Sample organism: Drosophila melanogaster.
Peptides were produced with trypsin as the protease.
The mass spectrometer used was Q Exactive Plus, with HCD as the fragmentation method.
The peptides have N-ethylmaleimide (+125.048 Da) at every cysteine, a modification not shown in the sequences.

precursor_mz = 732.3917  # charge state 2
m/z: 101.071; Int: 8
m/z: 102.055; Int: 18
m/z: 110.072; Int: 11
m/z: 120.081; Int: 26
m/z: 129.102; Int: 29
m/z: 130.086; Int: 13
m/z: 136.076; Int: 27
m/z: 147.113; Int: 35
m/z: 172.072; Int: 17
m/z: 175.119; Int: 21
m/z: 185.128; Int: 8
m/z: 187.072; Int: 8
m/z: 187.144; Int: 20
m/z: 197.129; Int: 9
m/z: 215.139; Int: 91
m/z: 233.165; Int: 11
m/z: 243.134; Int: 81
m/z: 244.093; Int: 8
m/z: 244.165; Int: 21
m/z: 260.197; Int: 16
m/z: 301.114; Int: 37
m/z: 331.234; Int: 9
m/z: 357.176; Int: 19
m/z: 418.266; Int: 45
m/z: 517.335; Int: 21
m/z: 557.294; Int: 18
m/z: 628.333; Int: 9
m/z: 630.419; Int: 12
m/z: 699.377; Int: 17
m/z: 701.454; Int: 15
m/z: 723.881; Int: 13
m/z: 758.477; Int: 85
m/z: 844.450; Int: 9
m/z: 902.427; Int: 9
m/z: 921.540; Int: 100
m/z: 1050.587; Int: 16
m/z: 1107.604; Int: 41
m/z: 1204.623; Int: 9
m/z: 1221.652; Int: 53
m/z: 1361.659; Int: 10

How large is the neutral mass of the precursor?
By the relation M = (m/z − 1.00728) × 2, M is 1462.769 Da.

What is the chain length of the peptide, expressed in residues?
Residues: 14.

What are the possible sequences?
LENGEYGALVSALK
Certainty: 99%

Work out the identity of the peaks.
102.055 [immonium E] | 129.102 [y1-H2O+] | 130.086 [y1-NH3+] | 136.076 [immonium Y] | 147.113 [y1+] | 172.072 [int NG] | 185.128 [int AL] | 187.072 [int GE] | 215.139 [a2+] | 243.134 [b2+] | 244.093 [int EN] | 260.197 [y2+] | 301.114 [int ENG] | 331.234 [y3+] | 357.176 [b3+] | 418.266 [y4+] | 517.335 [y5+] | 630.419 [y6+] | 701.454 [y7+] | 723.881 [precursor-NH3++] | 758.477 [y8+] | 921.540 [y9+] | 1050.587 [y10+] | 1107.604 [y11+] | 1204.623 [y12-NH3+] | 1221.652 [y12+]

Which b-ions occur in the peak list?
b2 and b3.

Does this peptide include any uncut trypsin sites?
It has none.